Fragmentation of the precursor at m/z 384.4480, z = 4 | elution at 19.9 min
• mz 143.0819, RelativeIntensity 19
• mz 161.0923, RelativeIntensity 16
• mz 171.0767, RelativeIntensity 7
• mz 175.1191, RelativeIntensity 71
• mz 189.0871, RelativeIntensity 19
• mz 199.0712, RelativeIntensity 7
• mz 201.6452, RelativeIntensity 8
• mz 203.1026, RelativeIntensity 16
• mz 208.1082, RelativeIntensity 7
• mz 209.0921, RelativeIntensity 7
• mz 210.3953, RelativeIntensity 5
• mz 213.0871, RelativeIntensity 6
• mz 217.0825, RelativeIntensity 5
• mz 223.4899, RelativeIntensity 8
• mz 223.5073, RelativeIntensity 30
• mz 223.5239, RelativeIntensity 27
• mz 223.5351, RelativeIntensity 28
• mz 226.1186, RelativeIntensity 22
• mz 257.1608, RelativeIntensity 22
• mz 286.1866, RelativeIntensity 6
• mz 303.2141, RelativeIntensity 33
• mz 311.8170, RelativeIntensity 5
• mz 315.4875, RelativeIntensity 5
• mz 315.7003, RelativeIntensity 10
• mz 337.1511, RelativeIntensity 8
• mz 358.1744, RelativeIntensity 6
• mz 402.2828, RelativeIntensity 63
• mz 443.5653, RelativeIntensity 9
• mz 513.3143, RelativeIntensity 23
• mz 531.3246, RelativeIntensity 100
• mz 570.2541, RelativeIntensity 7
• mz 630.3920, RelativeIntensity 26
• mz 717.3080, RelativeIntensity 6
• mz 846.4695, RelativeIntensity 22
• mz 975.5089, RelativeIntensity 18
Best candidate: STENKESEVEVKR 0.99
PTMs: none | Elemental formula: C62H107N19O26 | Monoisotopic mass: 1533.7635 Da | Precursor mass error: -0.4 ppm | Matched intensity: 67% | Cleavages seen: 8 of 12 | Protein: Uncharacterized protein (KK1_008025, A0A151U7N2) | Protein positions: 358-370 | Measured neutral mass: 1533.763 Da
What each peak is: a2 (161.0923); b2-18 (171.0767); y1 (175.1191); b2 (189.0871); int ES-18 (199.0712); y3^2 (201.6452); int ES (217.0825); y4-18^2 (257.1608); y2-17 (286.1866); y2 (303.2141); y5^2 (315.7003); y3 (402.2828); y4-18 (513.3143); y4 (531.3246); y5 (630.3920); y7 (846.4695); y8 (975.5089)

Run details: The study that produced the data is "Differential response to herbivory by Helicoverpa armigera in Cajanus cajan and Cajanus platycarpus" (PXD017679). Sample organism: Cajanus cajan. Conditions of this sample: material: leaf. Proteolytic enzyme: trypsin. The data come from Q Exactive HF.